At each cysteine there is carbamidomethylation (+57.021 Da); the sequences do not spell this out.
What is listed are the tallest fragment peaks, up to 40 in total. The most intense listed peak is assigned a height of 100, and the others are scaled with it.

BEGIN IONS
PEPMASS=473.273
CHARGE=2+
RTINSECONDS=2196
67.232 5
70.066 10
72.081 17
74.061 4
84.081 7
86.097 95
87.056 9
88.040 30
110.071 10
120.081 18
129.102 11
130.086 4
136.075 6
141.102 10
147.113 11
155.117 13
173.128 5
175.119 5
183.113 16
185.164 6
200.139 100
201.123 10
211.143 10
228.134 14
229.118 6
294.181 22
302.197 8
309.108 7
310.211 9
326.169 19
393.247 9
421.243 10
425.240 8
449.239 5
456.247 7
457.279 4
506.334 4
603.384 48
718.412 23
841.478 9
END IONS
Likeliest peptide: NIDPLVFK
Reliability: 0.99
Alternative assignments: -
Elemental formula: C45H72N10O12
Calculated monoisotopic mass: 944.5331 Da
Share of listed intensity explained: 81%
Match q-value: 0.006
Observed mass: 944.531 Da
Order not fixed by the main ion series: N1-I2
Fragment matches: [(70.066, "P immonium"), (72.081, "V immonium"), (84.081, "K-NH3 immonium"), (86.097, "L/I immonium"), (87.056, "a1"), (88.040, "D immonium"), (120.081, "F immonium"), (129.102, "y1-H2O"), (130.086, "y1-NH3"), (147.113, "y1"), (200.139, "a2"), (201.123, "internal ID-CO"), (211.143, "internal PL"), (228.134, "b2"), (229.118, "internal ID"), (294.181, "y2"), (302.197, "y5^2"), (310.211, "internal PLV"), (326.169, "internal IDP"), (393.247, "y3"), (425.240, "internal DPLV"), (457.279, "internal PLVF"), (506.334, "y4"), (603.384, "y5"), (718.412, "y6")]

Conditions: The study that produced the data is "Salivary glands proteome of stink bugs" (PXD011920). The proteins underwent trypsin digestion. Instrument for these spectra: Q Exactive Plus.